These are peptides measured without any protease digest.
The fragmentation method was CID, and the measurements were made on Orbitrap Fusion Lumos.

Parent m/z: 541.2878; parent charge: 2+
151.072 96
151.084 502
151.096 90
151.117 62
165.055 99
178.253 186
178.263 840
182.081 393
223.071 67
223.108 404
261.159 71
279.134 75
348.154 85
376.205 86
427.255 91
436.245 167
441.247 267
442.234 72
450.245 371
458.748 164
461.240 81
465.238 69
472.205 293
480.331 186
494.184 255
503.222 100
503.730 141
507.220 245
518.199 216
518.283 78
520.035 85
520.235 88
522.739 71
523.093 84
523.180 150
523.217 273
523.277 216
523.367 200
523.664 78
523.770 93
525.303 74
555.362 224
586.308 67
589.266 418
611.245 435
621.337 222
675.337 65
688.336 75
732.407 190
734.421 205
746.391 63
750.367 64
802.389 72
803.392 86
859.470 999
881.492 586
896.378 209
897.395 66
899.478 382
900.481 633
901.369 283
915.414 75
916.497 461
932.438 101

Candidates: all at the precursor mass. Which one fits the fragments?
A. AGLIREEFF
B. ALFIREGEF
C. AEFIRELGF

AEFIRELGF, candidate C.

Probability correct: 99%
Peak labels:
mz,ion
223.108,y2
348.154,b3
441.247,y7^2+
458.748,b8^2+
461.240,b4
465.238,y4
621.337,y5
734.421,y6
746.391,b6
859.470,b7
881.492,y7
899.478,b8-NH3
916.497,b8